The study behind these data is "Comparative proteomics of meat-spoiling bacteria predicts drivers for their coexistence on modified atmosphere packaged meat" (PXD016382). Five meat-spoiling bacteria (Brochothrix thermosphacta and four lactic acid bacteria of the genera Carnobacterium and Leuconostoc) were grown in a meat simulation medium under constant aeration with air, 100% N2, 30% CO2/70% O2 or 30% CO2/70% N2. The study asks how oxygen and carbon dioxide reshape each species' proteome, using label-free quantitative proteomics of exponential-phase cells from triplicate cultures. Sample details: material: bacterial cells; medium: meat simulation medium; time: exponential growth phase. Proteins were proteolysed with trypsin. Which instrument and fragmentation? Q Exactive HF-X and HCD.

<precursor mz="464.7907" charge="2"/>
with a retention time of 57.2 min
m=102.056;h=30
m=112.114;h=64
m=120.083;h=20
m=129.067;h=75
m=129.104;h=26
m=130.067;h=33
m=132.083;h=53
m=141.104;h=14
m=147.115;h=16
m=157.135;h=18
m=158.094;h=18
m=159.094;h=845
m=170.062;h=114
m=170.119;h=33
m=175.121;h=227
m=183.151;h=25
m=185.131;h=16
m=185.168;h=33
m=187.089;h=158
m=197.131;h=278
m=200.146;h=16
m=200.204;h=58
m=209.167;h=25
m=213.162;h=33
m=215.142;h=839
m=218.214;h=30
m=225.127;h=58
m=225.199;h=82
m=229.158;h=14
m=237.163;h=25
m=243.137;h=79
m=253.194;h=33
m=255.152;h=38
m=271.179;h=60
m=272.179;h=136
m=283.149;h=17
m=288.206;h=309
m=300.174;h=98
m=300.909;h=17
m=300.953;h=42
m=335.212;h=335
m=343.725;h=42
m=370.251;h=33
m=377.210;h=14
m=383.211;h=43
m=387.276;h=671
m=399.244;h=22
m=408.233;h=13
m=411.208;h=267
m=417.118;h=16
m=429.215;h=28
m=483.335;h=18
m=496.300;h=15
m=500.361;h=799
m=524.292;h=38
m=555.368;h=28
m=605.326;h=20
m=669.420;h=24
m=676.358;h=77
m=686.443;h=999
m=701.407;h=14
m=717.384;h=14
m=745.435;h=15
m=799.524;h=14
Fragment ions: 102.056 (a1+); 158.094 (y1-NH3+); 159.094 (W immonium); 175.121 (y1+); 185.168 (int LV-CO); 213.162 (int LV); 215.142 (a2+); 225.127 (b2-H2O+); 243.137 (b2+); 271.179 (y2-NH3+); 272.179 (int IW-CO); 288.206 (y2+); 300.174 (int IW); 335.212 (y5-NH3++); 343.725 (y5++); 370.251 (y3-NH3+); 387.276 (y3+); 399.244 (int WLV); 411.208 (b3-H2O+); 429.215 (b3+); 483.335 (y4-NH3+); 500.361 (y4+); 524.292 (b4-H2O+); 669.420 (y5-NH3+); 686.443 (y5+); 799.524 (y6+)
Likeliest peptide: EIWLVLR (secure, 99%)
Bonds covered: 6 of 6
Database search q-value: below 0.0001
Observed mass: 927.567 Da
Order not shown by the fragments: none